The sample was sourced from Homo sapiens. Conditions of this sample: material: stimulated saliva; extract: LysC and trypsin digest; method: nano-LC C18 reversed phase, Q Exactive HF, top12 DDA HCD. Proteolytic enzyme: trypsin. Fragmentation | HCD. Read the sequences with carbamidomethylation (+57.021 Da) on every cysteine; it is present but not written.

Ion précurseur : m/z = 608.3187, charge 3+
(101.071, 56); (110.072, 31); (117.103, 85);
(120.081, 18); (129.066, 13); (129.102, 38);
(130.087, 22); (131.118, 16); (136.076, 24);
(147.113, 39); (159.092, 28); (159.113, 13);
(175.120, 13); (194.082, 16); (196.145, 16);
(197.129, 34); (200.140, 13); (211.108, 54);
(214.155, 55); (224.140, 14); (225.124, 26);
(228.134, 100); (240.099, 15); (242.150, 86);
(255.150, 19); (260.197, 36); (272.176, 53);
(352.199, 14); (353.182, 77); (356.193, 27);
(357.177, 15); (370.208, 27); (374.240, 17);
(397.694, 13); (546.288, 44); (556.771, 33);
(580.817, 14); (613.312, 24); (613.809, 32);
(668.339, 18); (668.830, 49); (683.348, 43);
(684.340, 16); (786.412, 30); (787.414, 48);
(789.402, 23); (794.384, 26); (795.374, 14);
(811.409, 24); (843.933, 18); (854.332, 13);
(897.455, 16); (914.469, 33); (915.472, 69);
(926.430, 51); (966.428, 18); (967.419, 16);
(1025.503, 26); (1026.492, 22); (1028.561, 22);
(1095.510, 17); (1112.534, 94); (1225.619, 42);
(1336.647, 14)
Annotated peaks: 147.113 = y1+ +K; 260.197 = y2+ +L; 374.240 = y3+ +N; 546.288 = y5+ +GD; 683.348 = y6+ +H; 811.409 = y7+ +Q; 926.430 = y8+ +D; 1025.503 = y9+ +V; 1112.534 = y10+ +S; 556.771 = y10++; 1225.619 = y11+ +I; 613.312 = y11++; 228.134 = b2+ +VQ; 356.193 = b3+ +Q; 129.102 = y1-H2O+; 130.087 = y1-NH3+; 794.384 = y7-NH3+; 397.694 = y7-NH3++; 1095.510 = y10-NH3+; 1336.647 = y12-NH3+; 668.339 = y12-H2O++; 668.830 = y12-NH3++; 789.402 = y14-NH3++; 211.108 = b2-NH3+; 200.140 = a2+; 214.155 = QL-CO internal; 242.150 = QL internal; 370.208 = QQL internal; 101.071 = imm Q; 110.072 = imm H; 613.809 = y11++ 13C
ID: VQQLQISVDQHGDNLK picked at isotope +1
Certainty: 0.65
Other contenders: VQQ[Deamidated]LQISVDQHGDNLK, probability 0.20; VQQLQ[Deamidated]ISVDQHGDNLK, probability 0.05
Source protein: Keratin, type II cytoskeletal 4 (KRT4, P19013)
Species: Homo sapiens